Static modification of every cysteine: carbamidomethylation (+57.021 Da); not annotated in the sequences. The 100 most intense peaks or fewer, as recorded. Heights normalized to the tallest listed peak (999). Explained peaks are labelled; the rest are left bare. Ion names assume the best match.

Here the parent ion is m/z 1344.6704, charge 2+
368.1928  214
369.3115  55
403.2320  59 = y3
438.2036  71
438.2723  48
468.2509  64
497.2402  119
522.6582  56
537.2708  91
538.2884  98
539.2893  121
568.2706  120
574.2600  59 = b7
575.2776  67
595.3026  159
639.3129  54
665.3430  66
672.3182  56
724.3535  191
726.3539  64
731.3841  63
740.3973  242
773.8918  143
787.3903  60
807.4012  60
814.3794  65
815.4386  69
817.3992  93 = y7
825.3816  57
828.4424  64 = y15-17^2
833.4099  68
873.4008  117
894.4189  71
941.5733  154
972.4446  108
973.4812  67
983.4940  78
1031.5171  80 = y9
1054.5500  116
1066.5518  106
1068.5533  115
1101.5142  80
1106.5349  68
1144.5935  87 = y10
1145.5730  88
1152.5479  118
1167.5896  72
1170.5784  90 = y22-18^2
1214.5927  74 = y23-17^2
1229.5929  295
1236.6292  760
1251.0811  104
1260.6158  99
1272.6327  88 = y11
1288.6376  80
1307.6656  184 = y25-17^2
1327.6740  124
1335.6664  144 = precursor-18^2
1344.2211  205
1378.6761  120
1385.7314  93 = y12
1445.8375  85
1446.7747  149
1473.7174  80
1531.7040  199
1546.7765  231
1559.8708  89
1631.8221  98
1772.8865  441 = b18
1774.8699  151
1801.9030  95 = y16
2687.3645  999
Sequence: GDASGSVEALESSLLQLDVGEEVDIR - 90%
Modified residues: none
Formula: C112H186N30O46
Precursor mass error: +4.6 ppm
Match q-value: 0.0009
From protein: Translation initiation factor IF-2 (infB, A0ABY3YYQ4)

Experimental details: The sample comes from Streptomyces rimosus subsp. rimosus. Sample conditions: material: cells. Digestion of the proteins employed trypsin. The instrument was Q Exactive HF. Peaks come from MaxQuant's processed lists, in which most multiply charged fragments are given as 1+.